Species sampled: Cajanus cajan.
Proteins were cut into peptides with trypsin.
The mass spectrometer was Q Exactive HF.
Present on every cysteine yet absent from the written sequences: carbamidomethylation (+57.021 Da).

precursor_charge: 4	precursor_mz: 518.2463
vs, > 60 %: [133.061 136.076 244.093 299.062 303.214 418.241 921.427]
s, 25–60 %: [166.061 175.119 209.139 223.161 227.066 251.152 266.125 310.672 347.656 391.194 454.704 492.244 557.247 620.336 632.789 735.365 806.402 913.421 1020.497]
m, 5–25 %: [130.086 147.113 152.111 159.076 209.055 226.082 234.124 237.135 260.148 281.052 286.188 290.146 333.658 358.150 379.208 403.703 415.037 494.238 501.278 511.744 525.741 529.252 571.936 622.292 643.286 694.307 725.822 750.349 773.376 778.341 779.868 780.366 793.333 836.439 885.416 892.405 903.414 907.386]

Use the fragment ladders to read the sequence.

Neutral precursor mass: 2068.956 Da, from m/z 518.2463 at charge 4+.

y series from the C-terminal end, starting value H2O + H+ (19.018):
y1 147.113: +128.095 = K
y2 303.214: +156.101 = R
y3 418.241: +115.027 = D
y5 620.336: +202.095 = a gap, perhaps A + M, or T + T
y6 735.365: +115.029 = D
y7 806.402: +71.037 = A
y8 921.427: +115.025 = D
y9 1020.497: +99.070 = V
Final y -> MH+: 1049.47 = a gap that this step does not resolve

With a proton (1.007) as the starting point, the b ladder from the N-terminus reads:
b2 244.093: +243.086 = a gap, perhaps D + Q, or E + N, or G + W
b4 494.238: +250.145 = a gap, perhaps H + L/I
b5 622.292: +128.054 = Q
b 750.349: +128.057 = a gap, perhaps Q, or A + G
b 913.421: +163.072 = Y

b 913.421 plus y 1020.497 differs from the neutral mass plus two protons by 137.05 = H

Reading, N- to C-terminus: (243.086 Da)(250.145 Da)Q(128.057 Da)YHVDAD(202.095 Da)DRK (unresolved stretches are given as masses).

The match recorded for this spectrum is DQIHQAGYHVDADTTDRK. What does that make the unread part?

Gap 243.086 -> DQ (243.086)
Gap 250.145 -> IH (250.143)
Gap 128.057 -> AG (128.059)
Gap 202.095 -> TT (202.095)
Whole peptide: calculated 2068.956 Da, measured 2068.956.

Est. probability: 99%
Identified fragments:
| m/z | ion |
|---|---|
| 147.113 | y1+ |
| 303.214 | y2+ |
| 152.111 | y2++ |
| 418.241 | y3+ |
| 260.148 | y4++ |
| 620.336 | y5+ |
| 310.672 | y5++ |
| 735.365 | y6+ |
| 806.402 | y7+ |
| 403.703 | y7++ |
| 921.427 | y8+ |
| 1020.497 | y9+ |
| 571.936 | y15+++ |
| 244.093 | b2+ |
| 494.238 | b4+ |
| 622.292 | b5+ |
| 750.349 | b7+ |
| 913.421 | b8+ |
| 525.741 | b9++ |
| 632.789 | b11++ |
| 725.822 | b13++ |
| 130.086 | y1-NH3+ |
| 286.188 | y2-NH3+ |
| 501.278 | y4-H2O+ |
| 903.414 | y8-H2O+ |
| 779.868 | y14-H2O++ |
| 226.082 | b2-H2O+ |
| 227.066 | b2-NH3+ |
| 885.416 | a8+ |
| 209.139 | internal HV-CO |
| 237.135 | internal HV |
| 251.152 | internal IH |
| 266.125 | internal HQ |
| 358.150 | internal GYH |
| 379.208 | internal QIH |
| 136.076 | imm. Y |
| 780.366 | y14-H2O++ iso1 |